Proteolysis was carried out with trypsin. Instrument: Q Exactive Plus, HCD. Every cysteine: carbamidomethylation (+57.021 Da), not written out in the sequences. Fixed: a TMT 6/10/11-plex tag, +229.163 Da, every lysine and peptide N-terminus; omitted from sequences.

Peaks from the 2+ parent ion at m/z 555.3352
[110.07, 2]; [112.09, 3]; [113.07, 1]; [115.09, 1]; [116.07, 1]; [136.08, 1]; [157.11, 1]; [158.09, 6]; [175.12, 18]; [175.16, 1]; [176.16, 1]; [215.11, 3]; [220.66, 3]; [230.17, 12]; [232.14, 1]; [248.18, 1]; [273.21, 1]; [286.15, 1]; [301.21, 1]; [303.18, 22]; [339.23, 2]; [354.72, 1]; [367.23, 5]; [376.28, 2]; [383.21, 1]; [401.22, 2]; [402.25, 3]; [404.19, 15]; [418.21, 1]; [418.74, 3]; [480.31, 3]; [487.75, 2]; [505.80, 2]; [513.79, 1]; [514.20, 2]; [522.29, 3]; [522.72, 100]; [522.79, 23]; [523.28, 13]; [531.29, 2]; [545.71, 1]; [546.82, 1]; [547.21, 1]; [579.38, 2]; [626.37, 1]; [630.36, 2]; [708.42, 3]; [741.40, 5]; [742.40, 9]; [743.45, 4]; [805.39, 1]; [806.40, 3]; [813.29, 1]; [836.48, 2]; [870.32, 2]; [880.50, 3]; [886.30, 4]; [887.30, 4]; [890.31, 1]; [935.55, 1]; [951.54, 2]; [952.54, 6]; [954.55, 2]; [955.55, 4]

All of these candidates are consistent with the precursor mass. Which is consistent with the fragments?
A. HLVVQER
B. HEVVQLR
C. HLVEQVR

C, which is HLVEQVR.

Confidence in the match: very strong
Identified fragments: 110.07 immonium H, 112.09 immonium R-NH3, 157.11 y1-H2O, 158.09 y1-NH3, 175.12 y1, 230.17 cleaved tag, 339.23 a1, 354.72 b4^2+, 367.23 b1, 402.25 y3, 418.74 b5^2+, 480.31 b2, 531.29 y4, 546.82 precursor-NH3^2+, 579.38 b3, 630.36 y5, 708.42 b4, 743.45 y6, 836.48 b5, 935.55 b6